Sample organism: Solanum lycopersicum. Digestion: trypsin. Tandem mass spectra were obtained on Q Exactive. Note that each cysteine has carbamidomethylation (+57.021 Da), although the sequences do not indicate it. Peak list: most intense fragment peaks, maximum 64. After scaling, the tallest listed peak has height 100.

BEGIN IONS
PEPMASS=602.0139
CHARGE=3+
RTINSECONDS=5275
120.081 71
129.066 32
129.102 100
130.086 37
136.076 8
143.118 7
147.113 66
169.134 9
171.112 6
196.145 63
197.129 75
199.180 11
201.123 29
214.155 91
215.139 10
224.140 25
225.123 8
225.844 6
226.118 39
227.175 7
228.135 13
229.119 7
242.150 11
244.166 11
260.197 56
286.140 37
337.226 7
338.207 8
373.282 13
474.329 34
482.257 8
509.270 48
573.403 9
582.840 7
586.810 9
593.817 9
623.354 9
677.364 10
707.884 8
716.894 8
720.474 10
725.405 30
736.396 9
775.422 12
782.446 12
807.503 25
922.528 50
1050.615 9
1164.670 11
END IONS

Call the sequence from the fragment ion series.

With a charge of 3+, the precursor at m/z 602.0139 amounts to 1803.020 Da as a neutral molecule.

With water plus a proton (19.018) as the starting point, the y ladder from the C-terminus reads:
y1 147.113: +128.095 = K
y2 260.197: +113.084 = L/I
y3 373.282: +113.085 = L/I
y4 474.329: +101.047 = T
y5 573.403: +99.074 = V
y6 720.474: +147.071 = F
y7 807.503: +87.029 = S
y8 922.528: +115.025 = D
y9 1050.615: +128.087 = K
y10 1164.670: +114.055 = N
Intact peptide (MH+) less the final y ion: 639.36 = an unread stretch

That gives (639.36 Da)NKDSFVTLLK; these steps do not settle the rest. Read L as L or I.

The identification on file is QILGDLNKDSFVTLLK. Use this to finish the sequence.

639.36 Da is QILGDL, whose residues add up to 639.359.
Its calculated mass is 1803.014 Da, and the precursor gives 1803.020.

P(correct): 0.99
Annotated peaks:
y_1 +K 147.113
y_2 +L 260.197
y_3 +L 373.282
y_4 +T 474.329
y_5 +V 573.403
y_6 +F 720.474
y_7 +S 807.503
y_8 +D 922.528
y_9 +K 1050.615
y_10 +N 1164.670
y_10(2+) 582.840
y_13(2+) +GDL 725.405
b_2 +QI 242.150
y_1-18 129.102
y_1-17 130.086
y_13-17(2+) 716.894
b_2-18 224.140
b_2-17 225.123
b_3-18 337.226
b_3-17 338.207
b_5-18 509.270
b_7-18 736.396
a_2 214.155
internal-LG-28 143.118
internal-LG 171.112
internal-TL-18 197.129
internal-IL-28 199.180
internal-VT 201.123
internal-TL 215.139
internal-IL 227.175
internal-LN 228.135
internal-DL 229.119
internal-LGD 286.140
imm(F) 120.081